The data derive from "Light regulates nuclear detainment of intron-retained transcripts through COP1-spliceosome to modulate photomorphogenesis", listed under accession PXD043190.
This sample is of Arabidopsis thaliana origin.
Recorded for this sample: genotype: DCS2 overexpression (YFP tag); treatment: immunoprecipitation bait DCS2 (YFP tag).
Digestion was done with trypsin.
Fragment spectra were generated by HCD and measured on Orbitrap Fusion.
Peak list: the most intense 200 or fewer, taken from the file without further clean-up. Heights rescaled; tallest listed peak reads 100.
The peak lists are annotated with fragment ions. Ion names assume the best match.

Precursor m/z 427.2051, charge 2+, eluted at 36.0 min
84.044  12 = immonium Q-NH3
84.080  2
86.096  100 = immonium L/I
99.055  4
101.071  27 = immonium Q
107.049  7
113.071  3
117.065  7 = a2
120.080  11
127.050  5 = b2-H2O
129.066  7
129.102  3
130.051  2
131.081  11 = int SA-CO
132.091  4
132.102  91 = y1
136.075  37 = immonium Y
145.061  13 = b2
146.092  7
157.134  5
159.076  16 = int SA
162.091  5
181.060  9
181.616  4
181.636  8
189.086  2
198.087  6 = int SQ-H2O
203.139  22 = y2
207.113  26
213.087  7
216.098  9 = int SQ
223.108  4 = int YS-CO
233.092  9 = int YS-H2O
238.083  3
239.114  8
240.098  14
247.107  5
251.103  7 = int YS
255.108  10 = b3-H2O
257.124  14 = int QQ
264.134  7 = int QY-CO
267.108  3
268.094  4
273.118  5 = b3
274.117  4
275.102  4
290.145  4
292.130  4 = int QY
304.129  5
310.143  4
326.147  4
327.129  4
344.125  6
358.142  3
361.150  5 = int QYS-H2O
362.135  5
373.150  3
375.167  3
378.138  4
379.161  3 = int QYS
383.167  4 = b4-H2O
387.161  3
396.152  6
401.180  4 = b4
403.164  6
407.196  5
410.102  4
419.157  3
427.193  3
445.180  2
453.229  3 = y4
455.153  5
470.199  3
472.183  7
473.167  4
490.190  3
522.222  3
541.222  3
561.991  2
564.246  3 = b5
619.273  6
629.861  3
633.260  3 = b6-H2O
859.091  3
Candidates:
- GSQQYSAL | 0.98
PTMs: none; Formula: C36H56N10O14; Calculated mass: 852.3977 Da; Share of listed intensity explained: 61%; Backbone bonds with an ion: 6 of 7; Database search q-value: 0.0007; Observed mass: 852.396 Da; Cleavage: one end was not made by the enzyme